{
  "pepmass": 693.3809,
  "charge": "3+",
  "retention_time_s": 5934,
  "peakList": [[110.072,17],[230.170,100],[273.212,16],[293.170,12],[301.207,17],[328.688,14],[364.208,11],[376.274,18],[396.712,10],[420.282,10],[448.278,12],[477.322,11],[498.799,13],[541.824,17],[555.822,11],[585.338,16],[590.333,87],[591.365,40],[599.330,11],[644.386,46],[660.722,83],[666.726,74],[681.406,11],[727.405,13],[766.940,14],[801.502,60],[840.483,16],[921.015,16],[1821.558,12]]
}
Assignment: [TMT6plex]-AFHAALRNS[Phospho]PINTK[TMT6plex], 0.99
Modified residues: a TMT 6/10/11-plex tag on the N-terminus, phosphorylation on S9 and a TMT 6/10/11-plex tag on K14
Chemical formula: C84[13C]8H151N24[15N]2O26P
Calculated monoisotopic mass: 2077.1240 Da
Share of listed intensity explained: 75%
Backbone bonds with an ion: 12 of 13
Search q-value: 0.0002
Species: Mus musculus
Neutral mass: 2077.121 Da
Residues whose order the peaks leave open: P10-I11
Ions assigned: 376.274 y1+, 477.322 y2+, 591.365 y3+, 801.502 y5+, 301.207 b1+, 448.278 b2+, 585.338 b3+, 293.170 b3++, 328.688 b4++, 727.405 b5+, 364.208 b5++, 840.483 b6+, 498.799 b7++, 555.822 b8++, 766.940 y12-H3PO4++, 590.333 b9-H3PO4++, 273.212 a1+, 420.282 a2+, 660.722 precursor-H3PO4+++, 110.072 imm. H, 230.170 intact tag

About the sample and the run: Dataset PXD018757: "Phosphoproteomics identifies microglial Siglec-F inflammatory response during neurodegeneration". Taxonomy: Mus musculus. The sample: method: TMT labelled, phosphopeptide enrichment, LC-MS/MS. The sample was digested using trypsin. The method of fragmentation was HCD.